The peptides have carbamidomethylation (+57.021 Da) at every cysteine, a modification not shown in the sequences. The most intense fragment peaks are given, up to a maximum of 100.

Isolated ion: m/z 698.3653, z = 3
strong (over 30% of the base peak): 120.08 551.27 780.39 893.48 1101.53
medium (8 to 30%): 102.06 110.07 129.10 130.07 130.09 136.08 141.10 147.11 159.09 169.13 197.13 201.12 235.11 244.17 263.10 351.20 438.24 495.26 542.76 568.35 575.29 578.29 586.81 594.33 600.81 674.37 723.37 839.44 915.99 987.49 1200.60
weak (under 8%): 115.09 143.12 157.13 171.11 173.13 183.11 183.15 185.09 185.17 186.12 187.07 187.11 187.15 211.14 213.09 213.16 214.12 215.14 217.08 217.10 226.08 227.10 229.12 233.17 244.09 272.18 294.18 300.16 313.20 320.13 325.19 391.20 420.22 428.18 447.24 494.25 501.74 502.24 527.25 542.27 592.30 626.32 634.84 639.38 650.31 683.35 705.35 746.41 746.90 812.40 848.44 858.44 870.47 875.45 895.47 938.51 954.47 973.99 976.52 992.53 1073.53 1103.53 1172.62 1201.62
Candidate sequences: {"FDGVRVPSENVLGEVGSGFK": "99%"}
Explained intensity: 69%
Backbone bonds with an ion: 15 of 19
Source protein: Very long-chain specific acyl-CoA dehydrogenase, mitochondrial (ACADVL, P49748)
Protein's organism: Homo sapiens
Precursor neutral mass: 2092.074 Da
Stretches of unproven order: F1-D2, V4-R5, P7-E9
Peak assignments:
- 780.39: y8
- 120.08: imm F
- 893.48: y9
- 1101.53: b10
- 551.27: b10^2+
- 495.26: y5
- 129.10: y1-H2O
- 594.33: y6
- 147.11: y1
- 600.81: b11^2+
- 987.49: b9
- 130.09: y1-NH3
- 102.06: imm E
- 235.11: a2
- 1200.60: b11
- 263.10: b2
- 674.37: b6
- 351.20: y3
- 723.37: y7
- 542.76: b10-NH3^2+
- 438.24: y4
- 575.29: b5
- 197.13: internal-VP
- 915.99: y18^2+
- 201.12: internal-EV-CO
- 169.13: internal-VP-CO
- 1172.62: a11
- 185.17: internal-VL-CO
- 428.18: internal-PSEN
- 542.27: b10-H2O^2+
- 171.11: internal-LG
- 244.09: internal-EN
- 300.16: internal-LGE
- 294.18: y2
- 229.12: internal-EV
- 447.24: y9^2+
- 186.12: internal-NV-CO
- 185.09: internal-PS
- 420.22: y4-H2O
- 320.13: b3
- 592.30: b11-NH3^2+
- 217.08: internal-SE
- 187.07: internal-GE
- 705.35: y7-H2O
- 973.99: b19^2+
- 214.12: internal-NV
- 527.25: internal-PSENV
- 313.20: internal-GVR
- 143.12: internal-LG-CO
- 213.16: internal-VL
- 226.08: internal-EN-H2O
- 494.25: b9^2+

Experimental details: The sample under study is from Homo sapiens. Recorded for this sample: method: Q Exactive, LC-MS/MS. Fragmentation = HCD.